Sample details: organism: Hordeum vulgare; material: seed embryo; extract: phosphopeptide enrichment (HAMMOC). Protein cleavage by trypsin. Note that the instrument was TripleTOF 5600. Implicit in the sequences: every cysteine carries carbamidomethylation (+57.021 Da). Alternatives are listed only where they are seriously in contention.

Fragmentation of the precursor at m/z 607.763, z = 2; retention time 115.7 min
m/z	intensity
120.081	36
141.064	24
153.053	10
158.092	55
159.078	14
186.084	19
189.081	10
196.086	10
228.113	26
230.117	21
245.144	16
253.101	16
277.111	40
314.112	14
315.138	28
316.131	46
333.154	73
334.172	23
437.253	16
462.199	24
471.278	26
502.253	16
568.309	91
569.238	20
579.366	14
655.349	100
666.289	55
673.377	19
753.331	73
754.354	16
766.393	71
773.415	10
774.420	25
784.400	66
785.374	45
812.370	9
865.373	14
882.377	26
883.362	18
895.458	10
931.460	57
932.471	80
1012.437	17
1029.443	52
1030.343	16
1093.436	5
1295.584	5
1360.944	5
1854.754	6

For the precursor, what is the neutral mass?
Taking the proton mass 1.00728 off the m/z and then multiplying by 2 gives 1213.511 Da.

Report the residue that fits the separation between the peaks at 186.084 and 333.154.
Measured gap 147.070 versus residue mass 147.068: a match to phenylalanine (F).

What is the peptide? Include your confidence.
- NAFESPNLS(ph)R (99%)

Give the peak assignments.
y4 (569.24), y5 (666.29), y6 (753.33), y7 (882.38), y8 (1029.44), b2 (186.08), b3 (333.15), b4 (462.20), y5-H3PO4 (568.31), y6-H3PO4 (655.35), y7-H3PO4 (784.40), y8-H3PO4 (931.46), b3-NH3 (316.13), a2 (158.09), immonium F (120.08)